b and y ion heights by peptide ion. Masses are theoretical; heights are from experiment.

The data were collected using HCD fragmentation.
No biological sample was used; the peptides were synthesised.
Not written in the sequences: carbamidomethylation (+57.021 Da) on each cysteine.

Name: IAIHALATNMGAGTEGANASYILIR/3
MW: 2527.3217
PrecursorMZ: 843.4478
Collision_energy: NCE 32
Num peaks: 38
175.12 26 y1
185.13 6 b2
288.20 14 y2
298.21 1 b3
401.29 27 y3
435.27 18 b4
453.26 9 b9^2
506.31 38 b5
514.37 19 y4
518.78 6 b10^2
547.29 16 b11^2
582.81 4 b12^2
611.32 3 b13^2
619.39 29 b6
661.85 3 b14^2
677.43 22 y5
690.43 26 b7
726.37 1 b15^2
754.88 1 b16^2
764.47 57 y6
790.40 2 b17^2
791.48 14 b8
835.50 39 y7
882.94 3 b19^2
905.52 35 b9
949.55 64 y8
1020.58 28 y9
1036.56 17 b10
1077.61 100 y10
1093.58 20 b11
1164.62 17 b12
1206.65 38 y11
1221.64 8 b13
1307.70 9 y12
1322.69 2 b14
1364.72 17 y13
1435.75 4 y14
1492.78 6 y15

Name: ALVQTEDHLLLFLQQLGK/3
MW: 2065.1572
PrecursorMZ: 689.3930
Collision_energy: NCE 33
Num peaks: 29
147.11 10 y1
185.13 100 b2
204.13 35 y2
284.20 17 b3
317.22 28 y3
412.26 2 b4
445.28 21 y4
447.72 6 b8^2
504.26 3 b9^2
573.34 27 y5
655.40 8 y11^2
686.42 41 y6
712.92 6 y12^2
777.44 7 y13^2
827.96 39 y14^2
833.49 59 y7
875.48 3 b15^2
891.99 22 y15^2
894.43 9 b8
941.53 45 y16^2
946.57 48 y8
1007.52 11 b9
1059.66 35 y9
1120.60 13 b10
1172.74 13 y10
1233.68 6 b11
1380.75 2 b12
1424.83 3 y12
1553.87 1 y13

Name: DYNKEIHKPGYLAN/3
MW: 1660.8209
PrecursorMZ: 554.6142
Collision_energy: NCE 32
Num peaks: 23
133.06 100 y1
204.10 26 y2
279.10 10 b2
317.18 1 y3
393.14 4 b3
450.24 2 y8^2
450.71 2 b7^2
506.78 2 y9^2
514.76 5 b8^2
521.24 3 b4
591.80 2 b10^2
634.32 4 y6
635.35 2 y11^2
650.28 9 b5
673.33 11 b11^2
692.37 3 y12^2
729.87 11 b12^2
762.41 3 y7
763.36 5 b6
765.39 11 b13^2
899.47 1 y8
900.42 8 b7
1028.52 3 b8

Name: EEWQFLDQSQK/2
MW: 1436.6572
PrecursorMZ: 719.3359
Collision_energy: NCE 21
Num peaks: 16
147.11 16 y1
259.09 22 b2
275.17 7 y2
362.20 19 y3
445.17 11 b3
490.26 12 y4
497.25 10 y8^2
590.29 82 y9^2
605.29 64 y5
718.37 68 y6
720.30 17 b5
833.38 12 b6
865.44 100 y7
993.50 38 y8
1076.47 6 b8
1179.58 24 y9